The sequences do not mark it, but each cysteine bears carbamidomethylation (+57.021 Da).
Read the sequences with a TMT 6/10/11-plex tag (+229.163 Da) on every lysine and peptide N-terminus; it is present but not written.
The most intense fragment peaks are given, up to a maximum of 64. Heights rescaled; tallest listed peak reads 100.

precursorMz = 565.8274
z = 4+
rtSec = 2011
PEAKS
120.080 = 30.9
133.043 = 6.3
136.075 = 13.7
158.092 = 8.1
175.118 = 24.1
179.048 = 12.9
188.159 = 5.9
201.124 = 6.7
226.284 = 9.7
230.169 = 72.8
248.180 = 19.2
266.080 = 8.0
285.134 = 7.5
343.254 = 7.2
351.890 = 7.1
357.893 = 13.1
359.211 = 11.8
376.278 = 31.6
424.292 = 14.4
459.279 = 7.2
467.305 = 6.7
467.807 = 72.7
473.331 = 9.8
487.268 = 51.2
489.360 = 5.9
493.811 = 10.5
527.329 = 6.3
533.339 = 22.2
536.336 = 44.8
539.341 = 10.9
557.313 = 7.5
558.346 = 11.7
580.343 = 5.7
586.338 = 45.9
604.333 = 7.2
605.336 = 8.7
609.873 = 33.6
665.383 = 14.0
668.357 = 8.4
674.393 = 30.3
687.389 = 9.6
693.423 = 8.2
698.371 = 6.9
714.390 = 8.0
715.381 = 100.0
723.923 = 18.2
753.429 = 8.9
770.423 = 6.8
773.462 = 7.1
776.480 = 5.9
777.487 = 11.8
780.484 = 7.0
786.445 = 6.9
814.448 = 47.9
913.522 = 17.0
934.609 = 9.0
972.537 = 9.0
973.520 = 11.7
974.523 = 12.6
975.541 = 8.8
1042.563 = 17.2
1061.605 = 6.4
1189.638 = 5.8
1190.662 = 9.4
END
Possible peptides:
* EQVEVVEFHSNKK (0.99)
Calculated monoisotopic mass: 2259.2832 Da
Precursor mass error: -1.2 ppm
Matched intensity: 67%
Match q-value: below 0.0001
Order not shown by the fragments: N11-K12
Identified fragments: imm(F) at 120.080, intact tag at 230.169, int. FH at 285.134, y5+++ at 357.893, b1 at 359.211, y1 at 376.278, y3++ at 424.292, a2 at 459.279, y4++ at 467.807, b2 at 487.268, y5-H2O++ at 527.329, y5++ at 536.336, a3 at 558.346, b3 at 586.338, y6++ at 609.873, y7-H2O++ at 665.383, y7++ at 674.393, a4 at 687.389, b4 at 715.381, y8++ at 723.923, y9++ at 773.462, b5 at 814.448, b6 at 913.522, y4 at 934.609, b7 at 1042.563, b8 at 1189.638

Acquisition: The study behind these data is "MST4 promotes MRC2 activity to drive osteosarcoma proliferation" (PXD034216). Species of origin: Homo sapiens. Experimental condition: strain: SaOS-2; material: osteosarcoma cells; tmt mix: MST4 overexpression and empty vector control, three replicates each. The protein sample was treated with trypsin for digestion. The fragmentation method was HCD, and the measurements were made on Orbitrap Fusion.